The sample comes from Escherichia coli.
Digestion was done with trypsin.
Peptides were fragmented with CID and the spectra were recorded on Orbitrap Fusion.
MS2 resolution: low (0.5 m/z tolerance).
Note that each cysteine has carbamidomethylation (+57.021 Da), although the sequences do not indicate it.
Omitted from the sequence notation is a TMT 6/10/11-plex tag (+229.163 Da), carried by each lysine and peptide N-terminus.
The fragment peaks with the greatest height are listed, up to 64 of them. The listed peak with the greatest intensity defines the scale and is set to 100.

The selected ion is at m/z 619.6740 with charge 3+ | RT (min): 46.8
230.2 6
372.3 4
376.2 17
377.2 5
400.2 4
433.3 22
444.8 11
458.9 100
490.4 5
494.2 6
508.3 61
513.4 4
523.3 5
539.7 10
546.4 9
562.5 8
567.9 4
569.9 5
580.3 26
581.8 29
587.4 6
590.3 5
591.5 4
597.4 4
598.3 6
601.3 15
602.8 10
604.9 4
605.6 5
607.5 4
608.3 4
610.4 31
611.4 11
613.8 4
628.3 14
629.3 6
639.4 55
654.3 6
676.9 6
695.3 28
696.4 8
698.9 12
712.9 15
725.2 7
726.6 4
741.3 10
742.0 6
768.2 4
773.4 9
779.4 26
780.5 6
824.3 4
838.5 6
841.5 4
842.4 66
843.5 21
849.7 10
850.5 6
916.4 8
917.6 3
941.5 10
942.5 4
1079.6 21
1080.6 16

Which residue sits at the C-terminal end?
Lysine [K].

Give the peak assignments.
y1 +K 376.2
y2 +G 433.3
y3 +F 580.3
y4 +D 695.3
y5 +F 842.4
y6 +V 941.5
y7^2 +H 539.7
b5 779.4
b6 +H 916.4
b6^2 458.9
b7^2 +V 508.3
b8^2 +F 581.8
b9^2 +D 639.4
b10^2 +F 712.9
b11^2 +G 741.3
y1 13C 377.2
y4 13C 696.4
b5 13C 780.5
y5 13C 843.5
b6 13C 917.6
y6 13C 942.5

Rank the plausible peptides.
VTYGEHVFDFGK
Confidence: 99%
Competing matches: none found